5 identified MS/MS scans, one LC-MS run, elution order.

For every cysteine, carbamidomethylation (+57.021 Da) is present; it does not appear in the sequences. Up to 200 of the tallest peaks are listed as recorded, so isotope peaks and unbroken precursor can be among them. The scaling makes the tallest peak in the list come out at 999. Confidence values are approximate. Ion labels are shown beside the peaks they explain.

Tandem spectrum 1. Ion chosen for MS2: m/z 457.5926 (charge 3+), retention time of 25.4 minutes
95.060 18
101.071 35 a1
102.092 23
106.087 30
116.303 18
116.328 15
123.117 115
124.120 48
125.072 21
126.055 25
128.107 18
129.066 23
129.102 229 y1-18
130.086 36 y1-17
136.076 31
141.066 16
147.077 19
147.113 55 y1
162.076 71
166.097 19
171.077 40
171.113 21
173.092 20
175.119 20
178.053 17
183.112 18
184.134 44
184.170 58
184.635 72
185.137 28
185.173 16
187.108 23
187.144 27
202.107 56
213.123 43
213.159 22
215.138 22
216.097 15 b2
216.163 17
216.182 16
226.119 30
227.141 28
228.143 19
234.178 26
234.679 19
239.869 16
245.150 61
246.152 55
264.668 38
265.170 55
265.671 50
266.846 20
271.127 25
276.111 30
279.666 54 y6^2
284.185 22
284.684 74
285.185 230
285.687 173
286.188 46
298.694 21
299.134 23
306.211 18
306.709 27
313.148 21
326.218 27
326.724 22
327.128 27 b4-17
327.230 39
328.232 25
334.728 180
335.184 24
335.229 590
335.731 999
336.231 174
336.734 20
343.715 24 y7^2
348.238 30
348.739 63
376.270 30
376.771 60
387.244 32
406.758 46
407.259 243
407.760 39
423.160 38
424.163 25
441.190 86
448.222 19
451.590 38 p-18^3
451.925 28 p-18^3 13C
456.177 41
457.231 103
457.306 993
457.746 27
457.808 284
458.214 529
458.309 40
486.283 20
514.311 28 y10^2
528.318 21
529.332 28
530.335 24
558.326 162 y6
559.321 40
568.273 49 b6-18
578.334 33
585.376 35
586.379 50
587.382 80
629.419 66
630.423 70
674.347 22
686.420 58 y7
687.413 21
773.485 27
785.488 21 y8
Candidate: QSGAELVKPGASVK [90%]
Bond coverage: 6 of 13

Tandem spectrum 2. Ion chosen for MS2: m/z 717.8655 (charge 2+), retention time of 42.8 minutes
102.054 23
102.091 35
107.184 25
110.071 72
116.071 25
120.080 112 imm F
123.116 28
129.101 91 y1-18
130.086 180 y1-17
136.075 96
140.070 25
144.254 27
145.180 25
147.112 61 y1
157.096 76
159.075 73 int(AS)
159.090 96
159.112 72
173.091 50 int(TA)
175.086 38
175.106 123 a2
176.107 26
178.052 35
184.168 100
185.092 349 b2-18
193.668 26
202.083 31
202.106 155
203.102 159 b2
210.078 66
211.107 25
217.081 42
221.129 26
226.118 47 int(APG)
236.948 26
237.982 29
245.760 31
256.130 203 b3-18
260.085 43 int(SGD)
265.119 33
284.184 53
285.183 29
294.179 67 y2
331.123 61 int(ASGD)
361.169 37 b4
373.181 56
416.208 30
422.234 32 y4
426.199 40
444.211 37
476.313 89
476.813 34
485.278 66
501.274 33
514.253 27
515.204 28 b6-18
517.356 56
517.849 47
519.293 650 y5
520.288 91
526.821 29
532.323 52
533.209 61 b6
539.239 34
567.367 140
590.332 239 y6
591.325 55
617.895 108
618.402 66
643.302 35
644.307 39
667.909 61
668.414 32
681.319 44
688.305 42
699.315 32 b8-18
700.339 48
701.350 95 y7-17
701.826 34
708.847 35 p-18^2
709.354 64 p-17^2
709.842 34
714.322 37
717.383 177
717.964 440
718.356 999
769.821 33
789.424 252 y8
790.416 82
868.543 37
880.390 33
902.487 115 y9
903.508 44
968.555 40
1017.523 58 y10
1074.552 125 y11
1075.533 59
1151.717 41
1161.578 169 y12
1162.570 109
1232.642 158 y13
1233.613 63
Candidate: TTASGDLAQAPGAFK [99%]
Bond coverage: 11 of 14

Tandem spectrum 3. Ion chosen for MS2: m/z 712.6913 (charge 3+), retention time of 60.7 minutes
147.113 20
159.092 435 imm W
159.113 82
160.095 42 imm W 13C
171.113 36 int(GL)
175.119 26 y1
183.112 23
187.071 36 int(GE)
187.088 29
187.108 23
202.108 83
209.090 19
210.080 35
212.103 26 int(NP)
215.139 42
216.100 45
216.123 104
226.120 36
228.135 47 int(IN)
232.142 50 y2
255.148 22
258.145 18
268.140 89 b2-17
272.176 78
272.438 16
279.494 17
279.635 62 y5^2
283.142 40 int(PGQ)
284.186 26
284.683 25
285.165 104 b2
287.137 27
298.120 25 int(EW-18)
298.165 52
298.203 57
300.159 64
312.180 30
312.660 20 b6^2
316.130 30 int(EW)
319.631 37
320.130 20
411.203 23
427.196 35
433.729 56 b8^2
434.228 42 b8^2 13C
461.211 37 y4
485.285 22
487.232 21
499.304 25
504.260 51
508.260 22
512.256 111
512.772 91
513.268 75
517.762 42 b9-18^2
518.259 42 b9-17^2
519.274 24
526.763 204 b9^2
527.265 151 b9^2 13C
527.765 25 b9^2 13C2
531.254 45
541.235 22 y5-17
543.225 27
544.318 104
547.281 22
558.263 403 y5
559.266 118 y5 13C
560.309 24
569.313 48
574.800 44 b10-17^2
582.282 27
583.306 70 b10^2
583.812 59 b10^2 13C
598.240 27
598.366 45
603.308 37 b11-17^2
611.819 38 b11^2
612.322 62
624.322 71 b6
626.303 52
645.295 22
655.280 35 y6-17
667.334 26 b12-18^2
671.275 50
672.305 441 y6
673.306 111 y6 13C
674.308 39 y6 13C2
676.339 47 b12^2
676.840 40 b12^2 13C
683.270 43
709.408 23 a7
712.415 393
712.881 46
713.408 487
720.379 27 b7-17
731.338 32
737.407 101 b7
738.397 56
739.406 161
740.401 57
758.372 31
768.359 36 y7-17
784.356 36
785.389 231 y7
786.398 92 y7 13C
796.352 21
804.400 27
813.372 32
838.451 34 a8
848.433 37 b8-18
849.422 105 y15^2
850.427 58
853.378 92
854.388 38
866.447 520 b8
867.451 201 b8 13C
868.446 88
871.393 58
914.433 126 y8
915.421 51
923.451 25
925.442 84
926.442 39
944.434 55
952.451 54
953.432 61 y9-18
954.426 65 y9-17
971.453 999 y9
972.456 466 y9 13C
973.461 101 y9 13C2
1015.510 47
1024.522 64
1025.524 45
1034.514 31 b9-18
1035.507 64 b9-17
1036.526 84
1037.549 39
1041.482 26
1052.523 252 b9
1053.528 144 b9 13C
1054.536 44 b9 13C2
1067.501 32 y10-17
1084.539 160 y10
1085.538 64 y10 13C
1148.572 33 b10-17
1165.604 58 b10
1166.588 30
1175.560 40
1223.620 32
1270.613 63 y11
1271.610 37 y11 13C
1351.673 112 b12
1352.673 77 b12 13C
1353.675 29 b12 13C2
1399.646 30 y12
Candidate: QRPGQGLEWIGEINPNDGR [99%]
Bond coverage: 14 of 18

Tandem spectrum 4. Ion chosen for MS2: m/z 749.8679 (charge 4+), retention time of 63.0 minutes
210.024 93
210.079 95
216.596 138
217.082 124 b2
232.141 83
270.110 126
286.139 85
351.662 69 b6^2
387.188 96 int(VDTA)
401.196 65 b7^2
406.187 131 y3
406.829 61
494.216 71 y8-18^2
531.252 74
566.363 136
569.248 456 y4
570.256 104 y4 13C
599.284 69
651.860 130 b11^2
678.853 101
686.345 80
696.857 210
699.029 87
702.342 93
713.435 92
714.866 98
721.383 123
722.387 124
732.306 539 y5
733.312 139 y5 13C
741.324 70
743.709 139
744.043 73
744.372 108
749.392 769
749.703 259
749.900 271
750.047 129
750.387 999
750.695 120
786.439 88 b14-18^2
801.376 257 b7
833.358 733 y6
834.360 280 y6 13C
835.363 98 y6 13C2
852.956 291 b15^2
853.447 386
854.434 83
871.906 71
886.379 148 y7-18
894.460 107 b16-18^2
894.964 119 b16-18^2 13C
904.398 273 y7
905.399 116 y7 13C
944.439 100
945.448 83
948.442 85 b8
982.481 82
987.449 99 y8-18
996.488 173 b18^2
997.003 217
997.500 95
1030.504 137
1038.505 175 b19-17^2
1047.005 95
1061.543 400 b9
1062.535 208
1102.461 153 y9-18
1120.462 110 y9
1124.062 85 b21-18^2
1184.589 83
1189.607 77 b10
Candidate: DTSRNQVFLKITSVDTADTATYYCAR [99%]
Bond coverage: 15 of 25

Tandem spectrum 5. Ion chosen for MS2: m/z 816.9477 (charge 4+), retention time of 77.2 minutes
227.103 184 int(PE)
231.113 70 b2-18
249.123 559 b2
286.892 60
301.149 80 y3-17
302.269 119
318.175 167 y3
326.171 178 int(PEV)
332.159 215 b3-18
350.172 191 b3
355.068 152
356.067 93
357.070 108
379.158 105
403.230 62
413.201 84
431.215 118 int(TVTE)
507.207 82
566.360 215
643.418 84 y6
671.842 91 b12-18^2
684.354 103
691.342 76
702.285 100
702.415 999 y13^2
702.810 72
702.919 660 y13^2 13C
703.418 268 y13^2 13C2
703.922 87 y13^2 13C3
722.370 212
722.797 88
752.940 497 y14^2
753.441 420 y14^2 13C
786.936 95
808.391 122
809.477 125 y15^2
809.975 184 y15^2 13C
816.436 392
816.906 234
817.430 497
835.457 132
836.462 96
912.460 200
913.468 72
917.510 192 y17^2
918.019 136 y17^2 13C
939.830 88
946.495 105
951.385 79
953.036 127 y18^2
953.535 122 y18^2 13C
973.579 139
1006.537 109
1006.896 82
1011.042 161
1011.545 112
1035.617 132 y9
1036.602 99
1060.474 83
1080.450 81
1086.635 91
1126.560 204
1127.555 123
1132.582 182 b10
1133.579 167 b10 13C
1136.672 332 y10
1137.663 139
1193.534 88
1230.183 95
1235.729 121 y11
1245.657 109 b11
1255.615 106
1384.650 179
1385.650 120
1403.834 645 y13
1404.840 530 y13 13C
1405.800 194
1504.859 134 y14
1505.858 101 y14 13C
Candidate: TFTVTEKPEVIDASELTPAVTTYKLVINGK [90%]
Bond coverage: 14 of 29

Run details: The sample was taken from Mus musculus. The sample was digested using trypsin. MS2 spectra: HCD, acquired on Q Exactive HF.